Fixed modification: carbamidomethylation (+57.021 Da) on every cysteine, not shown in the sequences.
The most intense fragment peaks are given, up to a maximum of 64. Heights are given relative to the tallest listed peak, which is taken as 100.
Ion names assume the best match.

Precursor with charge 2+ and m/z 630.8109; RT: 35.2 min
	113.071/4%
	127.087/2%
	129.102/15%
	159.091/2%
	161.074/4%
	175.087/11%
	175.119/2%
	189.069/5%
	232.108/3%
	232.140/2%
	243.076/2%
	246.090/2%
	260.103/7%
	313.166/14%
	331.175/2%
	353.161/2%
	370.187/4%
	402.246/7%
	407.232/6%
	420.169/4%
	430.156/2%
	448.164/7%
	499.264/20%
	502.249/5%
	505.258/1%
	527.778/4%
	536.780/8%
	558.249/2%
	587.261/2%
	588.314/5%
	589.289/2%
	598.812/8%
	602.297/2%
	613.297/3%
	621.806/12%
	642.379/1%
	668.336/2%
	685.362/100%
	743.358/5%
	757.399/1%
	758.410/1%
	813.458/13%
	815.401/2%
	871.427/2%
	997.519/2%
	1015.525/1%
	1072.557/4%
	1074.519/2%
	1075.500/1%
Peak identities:
  159.091 imm(W)
  161.074 a2+
  175.119 y1+
  189.069 b2+
  232.108 int GW[+15.9949]-CO
  232.140 y2+
  246.090 b3+
  260.103 int GW[+15.9949]
  331.175 int W[+15.9949]K
  402.246 y4+
  407.232 y8++
  420.169 a4+
  430.156 b4-H2O+
  448.164 b4+
  499.264 y9-H2O++
  527.778 y10-H2O++
  536.780 y10++
  558.249 b5-H2O+
  588.314 y6+
  602.297 y11++
  621.806 precursor-H2O++
  668.336 y7-NH3+
  685.362 y7+
  813.458 y8+
  997.519 y9-H2O+
  1015.525 y9+
  1072.557 y10+
Likeliest peptide: GMGW[+15.9949]KPGEGIGR (confidence 99%)
Mods: oxidation on W4
Chemical formula: C54H85N17O16S
Theoretical neutral mass: 1259.6081 Da
Intensity explained: 72%
Bond coverage: 9 of 11
Protein: G-patch domain and KOW motifs-containing protein (GPKOW, Q92917)
Residues: 174-185
Organism: Homo sapiens
Residues whose order the peaks leave open: G7-E8, G9-I10

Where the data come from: Taxon: Homo sapiens. Protease: trypsin. Fragmentation mode: HCD.